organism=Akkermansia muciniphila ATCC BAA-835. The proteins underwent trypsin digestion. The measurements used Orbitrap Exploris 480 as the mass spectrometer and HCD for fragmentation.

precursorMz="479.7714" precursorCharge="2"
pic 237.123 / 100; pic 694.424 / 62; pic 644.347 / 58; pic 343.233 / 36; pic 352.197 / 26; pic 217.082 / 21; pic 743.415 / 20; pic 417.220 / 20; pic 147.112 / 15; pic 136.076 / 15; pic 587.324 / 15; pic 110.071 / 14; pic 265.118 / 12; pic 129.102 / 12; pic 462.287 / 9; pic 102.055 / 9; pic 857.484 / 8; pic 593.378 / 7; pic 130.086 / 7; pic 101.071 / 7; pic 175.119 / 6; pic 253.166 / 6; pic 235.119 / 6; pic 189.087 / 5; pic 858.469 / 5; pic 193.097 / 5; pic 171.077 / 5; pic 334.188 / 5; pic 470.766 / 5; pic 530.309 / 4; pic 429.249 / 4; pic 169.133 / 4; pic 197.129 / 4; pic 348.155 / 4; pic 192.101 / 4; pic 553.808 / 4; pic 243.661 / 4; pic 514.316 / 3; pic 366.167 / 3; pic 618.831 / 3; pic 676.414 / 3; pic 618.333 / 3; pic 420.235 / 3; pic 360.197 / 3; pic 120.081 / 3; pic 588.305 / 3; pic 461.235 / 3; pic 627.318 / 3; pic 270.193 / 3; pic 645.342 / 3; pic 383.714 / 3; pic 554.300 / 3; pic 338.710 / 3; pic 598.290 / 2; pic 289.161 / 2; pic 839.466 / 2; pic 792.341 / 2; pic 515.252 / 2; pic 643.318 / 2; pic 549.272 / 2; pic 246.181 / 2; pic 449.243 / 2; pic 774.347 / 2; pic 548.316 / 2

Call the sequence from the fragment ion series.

The precursor appears at m/z 479.7714 with charge 2+; its neutral mass is 957.528 Da.

Here is the y series, read from the C-terminus and starting from water plus a proton (19.018):
y1 147.112: +128.094 = K
y2 246.181: +99.069 = V
y3 343.233: +97.052 = P
y5 593.378: +250.145 = perhaps H + L/I (order unknown)
y6 694.424: +101.046 = T
y7 857.484: +163.060 = Y
MH+ - last y ion: 101.05 = T

b ladder, starting at 1.007 for a proton, read from the N-terminus:
b2 265.118: +264.111 = perhaps T + Y (order unknown)
b3 366.167: +101.049 = T

Together the steps give TYT<gap 250.145>PVK, with each open stretch written as its mass.

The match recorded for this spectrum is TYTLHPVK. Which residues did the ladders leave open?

The gap of 250.145 is LH, calculated 250.143.
Total: 957.528 Da calculated, 957.528 Da from the precursor.

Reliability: secure
Peaks accounted for: 110.071 -> imm H, 129.102 -> y1-H2O, 130.086 -> y1-NH3, 136.076 -> imm Y, 147.112 -> y1, 169.133 -> internal PV-CO, 197.129 -> internal PV, 235.119 -> internal HP, 237.123 -> a2, 246.181 -> y2, 265.118 -> b2, 334.188 -> internal HPV, 338.710 -> y6-H2O^2+, 343.233 -> y3, 348.155 -> b3-H2O, 352.197 -> internal TLH, 366.167 -> b3, 429.249 -> y7^2+, 461.235 -> b4-H2O, 470.766 -> p-H2O^2+, 593.378 -> y5, 676.414 -> y6-H2O, 694.424 -> y6, 857.484 -> y7